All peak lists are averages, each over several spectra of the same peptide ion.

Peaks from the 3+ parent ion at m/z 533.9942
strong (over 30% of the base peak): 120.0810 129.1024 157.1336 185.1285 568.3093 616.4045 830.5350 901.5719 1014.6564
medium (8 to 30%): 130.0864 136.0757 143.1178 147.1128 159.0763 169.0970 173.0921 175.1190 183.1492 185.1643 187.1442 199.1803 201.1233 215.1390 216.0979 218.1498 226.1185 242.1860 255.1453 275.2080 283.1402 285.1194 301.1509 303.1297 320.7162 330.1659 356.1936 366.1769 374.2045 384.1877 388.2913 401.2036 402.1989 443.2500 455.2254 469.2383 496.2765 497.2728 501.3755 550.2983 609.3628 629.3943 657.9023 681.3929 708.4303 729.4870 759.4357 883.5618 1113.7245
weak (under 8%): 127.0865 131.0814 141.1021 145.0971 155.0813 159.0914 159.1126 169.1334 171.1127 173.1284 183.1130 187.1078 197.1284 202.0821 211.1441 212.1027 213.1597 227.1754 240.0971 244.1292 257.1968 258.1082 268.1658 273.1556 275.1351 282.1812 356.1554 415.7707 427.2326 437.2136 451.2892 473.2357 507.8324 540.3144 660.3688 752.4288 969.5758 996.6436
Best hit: LATGGSVIATIDLLKK (prob. 0.99)
Calculated mass: 1598.9607 Da | Backbone bonds with an ion: 13 of 15
Peak assignments: 129.1024 y1-H2O+ | 130.0864 y1-NH3+ | 131.0814 int. TG-CO | 145.0971 int. AT-CO | 147.1128 y1+ | 155.0813 int. AT-H2O | 157.1336 a2+ | 159.0763 int. TG | 159.1126 int. SV-CO | 169.0970 int. SV-H2O | 173.0921 int. AT | 185.1285 b2+ | 185.1643 int. VI-CO | 187.1078 int. SV | 187.1442 int. TI-CO | 197.1284 int. TI-H2O | 199.1803 int. LL-CO | 202.0821 int. GGS | 213.1597 int. VI | 215.1390 int. TI | 216.0979 int. TGG | 226.1185 int. GSV-H2O | 227.1754 int. LL | 242.1860 int. LK | 244.1292 int. GSV | 257.1968 y2-H2O+ | 268.1658 b3-H2O+ | 275.2080 y2+ | 301.1509 int. GGSV | 303.1297 int. TGGS | 330.1659 int. TID | 388.2913 y3+ | 401.2036 int. ATID | 415.7707 y7++ | 443.2500 int. TIDL | 451.2892 y8++ | 469.2383 b6-H2O+ | 501.3755 y4+ | 507.8324 y9++ | 568.3093 b7-H2O+ | 616.4045 y5+ | 629.3943 y12++ | 657.9023 y13++ | 681.3929 b8-H2O+ | 708.4303 y14++ | 729.4870 y6+ | 752.4288 b9-H2O+ | 830.5350 y7+ | 883.5618 y8-H2O+ | 901.5719 y8+ | 996.6436 y9-H2O+ | 1014.6564 y9+ | 1113.7245 y10+

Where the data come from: Sample source (organism): Escherichia coli. The experiment used HCD for fragmentation.